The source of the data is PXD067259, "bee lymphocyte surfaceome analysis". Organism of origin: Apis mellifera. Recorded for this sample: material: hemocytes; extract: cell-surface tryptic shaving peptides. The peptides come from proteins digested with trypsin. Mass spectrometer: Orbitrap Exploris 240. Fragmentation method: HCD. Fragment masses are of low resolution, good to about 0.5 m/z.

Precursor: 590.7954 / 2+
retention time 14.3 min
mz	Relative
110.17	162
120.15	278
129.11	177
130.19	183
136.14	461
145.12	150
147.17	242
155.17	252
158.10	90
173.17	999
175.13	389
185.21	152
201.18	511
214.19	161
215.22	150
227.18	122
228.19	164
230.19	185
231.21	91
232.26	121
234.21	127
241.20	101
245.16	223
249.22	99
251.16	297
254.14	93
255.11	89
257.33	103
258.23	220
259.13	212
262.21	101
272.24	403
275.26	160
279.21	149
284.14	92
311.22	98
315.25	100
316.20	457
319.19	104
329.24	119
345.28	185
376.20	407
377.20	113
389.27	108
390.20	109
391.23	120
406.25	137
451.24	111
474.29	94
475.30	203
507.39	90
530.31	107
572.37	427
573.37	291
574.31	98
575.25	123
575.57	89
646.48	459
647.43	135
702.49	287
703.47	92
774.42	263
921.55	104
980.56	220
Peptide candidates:
1. AEDYINVTQK | very strong, 99%
Molecular formula: C51H81N13O19; Calculated monoisotopic mass: 1179.5772 Da; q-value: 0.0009; Source protein: Ribosome-recycling factor, mitochondrial (LOC411482, A0A7M7L6D9); Position in protein: 218-227; Neutral mass: 1179.576 Da; Residues the ladder does not order: A1-E2, I5-N6
Identified fragments: {"129.11": "y1-18", "136.14": "immonium Y", "147.17": "y1", "173.17": "a2", "201.18": "b2", "258.23": "y2-17", "275.26": "y2", "316.20": "b3", "376.20": "y3", "377.20": "y3 iso1", "451.24": "a4", "475.30": "y4", "572.37": "y5-17", "702.49": "y6", "703.47": "y6 iso1", "980.56": "y8"}